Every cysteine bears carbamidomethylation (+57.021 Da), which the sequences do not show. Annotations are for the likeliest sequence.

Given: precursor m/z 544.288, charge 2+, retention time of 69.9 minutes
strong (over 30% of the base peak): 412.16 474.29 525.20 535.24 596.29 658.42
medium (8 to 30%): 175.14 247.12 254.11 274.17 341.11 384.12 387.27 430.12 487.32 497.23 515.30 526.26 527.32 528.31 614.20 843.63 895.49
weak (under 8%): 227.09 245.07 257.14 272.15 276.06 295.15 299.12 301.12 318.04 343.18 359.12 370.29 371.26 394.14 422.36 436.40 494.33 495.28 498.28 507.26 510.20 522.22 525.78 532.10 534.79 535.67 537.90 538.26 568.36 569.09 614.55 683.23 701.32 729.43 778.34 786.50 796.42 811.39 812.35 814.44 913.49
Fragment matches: y1 +R (175.14) | y2 +V (274.17) | y3 +L (387.27) | y4 +S (474.29) | y6 +IA (658.42) | y7 +A (729.43) | y8 +G (786.50) | y9 +G (843.63) | b2 +ED (245.07) | b4 +GG (359.12) | b5 +A (430.12) | b7 +IA (614.20) | b8 +S (701.32) | b9 +L (814.44) | b10 +V (913.49) | y2-NH3 (257.14) | y3-NH3 (370.29) | y5-H2O (527.32) | b2-H2O (227.09) | b4-H2O (341.11) | b5-H2O (412.16) | b6-H2O (525.20) | b7-H2O (596.29) | b8-H2O (683.23) | b9-H2O (796.42) | b10-H2O (895.49) | prec-H2O^2+ (535.24)
Match: EDGGAIASLVR (high)
Mods: none
Elemental formula: C45H78N14O17
Bond coverage: 8 of 10
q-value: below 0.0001
Protein: NADH dehydrogenase subunit 11 (AB1Y20_017134, A0AB34ICG3)

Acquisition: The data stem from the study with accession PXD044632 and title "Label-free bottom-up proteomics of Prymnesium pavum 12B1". Sample source (organism): Prymnesium parvum. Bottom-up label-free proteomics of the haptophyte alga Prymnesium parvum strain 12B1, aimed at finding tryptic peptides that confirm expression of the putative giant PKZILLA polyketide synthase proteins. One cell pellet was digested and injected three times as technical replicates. Digestion: trypsin. Acquisition: CID on Orbitrap Fusion. Fragment tolerance: 0.5 m/z.